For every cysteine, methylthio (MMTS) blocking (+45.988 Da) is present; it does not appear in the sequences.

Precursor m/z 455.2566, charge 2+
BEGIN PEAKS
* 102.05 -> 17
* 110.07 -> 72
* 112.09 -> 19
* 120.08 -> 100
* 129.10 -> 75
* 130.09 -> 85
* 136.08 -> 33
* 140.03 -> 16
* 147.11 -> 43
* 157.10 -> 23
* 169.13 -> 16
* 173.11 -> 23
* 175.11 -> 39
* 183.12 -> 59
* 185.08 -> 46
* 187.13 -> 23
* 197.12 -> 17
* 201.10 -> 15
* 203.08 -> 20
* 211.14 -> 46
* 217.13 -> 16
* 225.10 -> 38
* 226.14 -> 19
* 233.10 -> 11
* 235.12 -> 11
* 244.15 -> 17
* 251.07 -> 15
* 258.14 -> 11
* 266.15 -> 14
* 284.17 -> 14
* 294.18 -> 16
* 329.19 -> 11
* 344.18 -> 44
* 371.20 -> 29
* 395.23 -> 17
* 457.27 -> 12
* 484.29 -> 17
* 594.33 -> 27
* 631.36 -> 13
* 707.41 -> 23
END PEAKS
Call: TTLAQTFK 99%
PTMs: none
Chemical formula: C41H68N10O13
Bonds covered: 5 of 7
Neutral mass: 908.499 Da
Order not shown by the fragments: A4-Q5
Annotation:
ion	m/z
y_1+ +K	147.11
y_2+ +F	294.18
y_3+ +T	395.23
y_5+ +AQ	594.33
y_6+ +L	707.41
y_1-H2O+	129.10
y_1-NH3+	130.09
F immonium	120.08

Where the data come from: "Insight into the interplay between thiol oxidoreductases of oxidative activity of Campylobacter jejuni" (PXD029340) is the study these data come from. The sample was obtained from Campylobacter jejuni subsp. jejuni 81116. Protease used: trypsin. The peptides were measured on Q Exactive.